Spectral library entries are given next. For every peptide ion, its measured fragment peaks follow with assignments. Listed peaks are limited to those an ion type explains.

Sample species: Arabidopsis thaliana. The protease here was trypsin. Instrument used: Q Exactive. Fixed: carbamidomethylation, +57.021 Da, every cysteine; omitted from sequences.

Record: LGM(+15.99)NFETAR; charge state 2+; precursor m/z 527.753
74.061|43 imm(T)
84.045|128 imm(E-18)
86.097|999 imm(L/I)
87.056|21 imm(N)
102.055|118 imm(E)
112.087|53 imm(R-17)
120.081|187 imm(F)
143.118|114 a2
155.081|11 int TA-18
158.092|54 y1-17
171.112|99 b2
173.092|83 int TA
175.119|288 y1
246.155|41 y2
347.203|124 y3
476.245|154 y4
623.312|104 y5
720.330|24 y6-17
737.356|194 y6
877.413|180 y8-64
941.411|41 y8
Chance of being right: 0.99